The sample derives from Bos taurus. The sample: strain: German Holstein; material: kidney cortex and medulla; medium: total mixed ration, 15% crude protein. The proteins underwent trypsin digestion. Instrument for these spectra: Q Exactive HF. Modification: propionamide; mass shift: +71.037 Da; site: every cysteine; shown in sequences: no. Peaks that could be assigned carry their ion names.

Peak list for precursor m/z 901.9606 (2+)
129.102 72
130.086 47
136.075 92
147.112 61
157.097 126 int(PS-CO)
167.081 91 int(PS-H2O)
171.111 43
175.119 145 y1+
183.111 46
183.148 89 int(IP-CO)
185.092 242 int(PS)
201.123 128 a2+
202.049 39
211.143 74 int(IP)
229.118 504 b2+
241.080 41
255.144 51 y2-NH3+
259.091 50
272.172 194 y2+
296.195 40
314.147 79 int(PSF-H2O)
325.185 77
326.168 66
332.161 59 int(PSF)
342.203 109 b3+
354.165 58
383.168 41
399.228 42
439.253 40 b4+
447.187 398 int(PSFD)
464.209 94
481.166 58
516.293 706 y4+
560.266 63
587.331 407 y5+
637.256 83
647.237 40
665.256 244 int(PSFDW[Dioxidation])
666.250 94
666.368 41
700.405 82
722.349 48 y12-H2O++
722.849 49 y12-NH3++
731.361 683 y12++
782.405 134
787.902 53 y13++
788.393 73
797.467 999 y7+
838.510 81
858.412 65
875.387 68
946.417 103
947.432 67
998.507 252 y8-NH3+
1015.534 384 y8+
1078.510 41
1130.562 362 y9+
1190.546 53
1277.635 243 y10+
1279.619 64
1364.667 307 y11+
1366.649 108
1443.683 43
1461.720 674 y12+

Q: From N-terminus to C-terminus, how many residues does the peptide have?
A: It contains 15 residues.

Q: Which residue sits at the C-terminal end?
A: That is arginine (R).

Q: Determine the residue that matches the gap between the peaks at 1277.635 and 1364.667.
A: The gap equals 87.032 and corresponds to serine (S), which has a residue mass of 87.032.

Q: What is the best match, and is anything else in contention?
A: {"IDIPSFDW[Dioxidation]PIAPFPR": "very likely, 90%"}

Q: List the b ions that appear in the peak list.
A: b2, b3 and b4.

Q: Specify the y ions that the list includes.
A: y1, y2, y4, y5, y7, y8, y9, y10, y11, y12 and y13.

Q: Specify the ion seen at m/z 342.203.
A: The m/z 342.203 peak is b3+, meaning the first 3 residues (IDI), charge 1+.

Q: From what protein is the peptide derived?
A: 4-aminobutyrate aminotransferase, mitochondrial (ABAT, Q9BGI0), residues 236 to 250.